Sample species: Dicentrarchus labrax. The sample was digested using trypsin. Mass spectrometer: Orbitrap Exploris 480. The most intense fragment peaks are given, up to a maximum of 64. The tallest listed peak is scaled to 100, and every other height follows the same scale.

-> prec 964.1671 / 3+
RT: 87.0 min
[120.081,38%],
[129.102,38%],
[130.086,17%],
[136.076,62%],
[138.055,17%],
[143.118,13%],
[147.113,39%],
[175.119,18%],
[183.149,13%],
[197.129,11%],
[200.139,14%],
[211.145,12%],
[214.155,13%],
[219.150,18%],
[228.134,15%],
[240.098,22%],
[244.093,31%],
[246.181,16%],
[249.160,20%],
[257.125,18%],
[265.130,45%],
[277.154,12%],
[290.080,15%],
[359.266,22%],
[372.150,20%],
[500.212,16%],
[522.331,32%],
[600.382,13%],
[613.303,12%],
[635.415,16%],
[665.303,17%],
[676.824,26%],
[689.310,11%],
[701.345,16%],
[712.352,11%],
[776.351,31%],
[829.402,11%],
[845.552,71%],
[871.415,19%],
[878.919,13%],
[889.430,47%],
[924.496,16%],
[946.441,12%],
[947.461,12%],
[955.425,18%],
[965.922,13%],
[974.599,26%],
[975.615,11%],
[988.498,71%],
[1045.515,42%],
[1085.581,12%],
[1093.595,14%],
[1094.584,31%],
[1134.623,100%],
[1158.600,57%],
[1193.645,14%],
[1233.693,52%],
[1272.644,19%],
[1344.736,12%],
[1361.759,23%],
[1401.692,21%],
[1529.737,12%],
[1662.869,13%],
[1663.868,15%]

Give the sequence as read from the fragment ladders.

For precursor m/z 964.1671 and charge 3+: neutral mass 2889.479 Da.

We read the y series from the C-terminus, starting from water plus a proton (19.018):
y1 147.113: +128.095 = K
y2 246.181: +99.068 = V
y3 359.266: +113.085 = L/I
y4 522.331: +163.065 = Y
y5 635.415: +113.084 = L/I
y7 845.552: +210.137 = a mass that would fit L/I + P
y8 974.599: +129.047 = E
y9 1134.623: +160.024 = C(+57.02)
y10 1233.693: +99.070 = V
y11 1361.759: +128.066 = Q
Delta (MH+ - last y): 1528.73 = a gap, left open

Take a proton (1.007) as the start and read the b series from the N-terminus:
b(n) 689.310: +688.303 = a gap, left open
b(n) 776.351: +87.041 = S
b(n) 889.430: +113.079 = L/I
b(n) 988.498: +99.068 = V
b(n) 1045.515: +57.017 = G
b(n) 1158.600: +113.085 = L/I
b(n) 1272.644: +114.044 = N
b(n) 1401.692: +129.048 = E
b(n) 1529.737: +128.045 = Q

So far the sequence reads [688.303]SLVGLNEQQVC(cam)E[210.137]LYLVK, with masses in place of the unread parts. L = Leu or Ile.

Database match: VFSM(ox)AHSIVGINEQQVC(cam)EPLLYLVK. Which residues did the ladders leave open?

VFSM(ox)AH accounts for the 688.303 gap (calc. 688.300).
PL accounts for the 210.137 gap (calc. 210.137).
The peptide's calculated mass is 2889.477 Da.

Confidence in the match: very strong, 99%
Annotated peaks: 147.11 is y1; 246.18 is y2; 359.27 is y3; 522.33 is y4; 635.42 is y5; 845.55 is y7; 974.60 is y8; 1134.62 is y9; 1233.69 is y10; 1361.76 is y11; 689.31 is b6; 776.35 is b7; 889.43 is b8; 988.50 is b9; 1045.52 is b10; 1158.60 is b11; 1272.64 is b12; 1401.69 is b13; 701.35 is b13++; 1529.74 is b14; 829.40 is b15++; 129.10 is y1-H2O; 130.09 is y1-NH3; 1344.74 is y11-NH3; 871.42 is b8-H2O; 924.50 is b9-CH4SO; 219.15 is a2; 183.15 is int. PL-CO; 200.14 is int. IN-CO; 211.15 is int. PL; 228.13 is int. IN; 244.09 is int. NE; 249.16 is int. LY-CO; 257.13 is int. QQ; 277.15 is int. LY; 290.08 is int. C(cam)E; 372.15 is int. NEQ; 500.21 is int. NEQQ; 120.08 is immonium F; 136.08 is immonium Y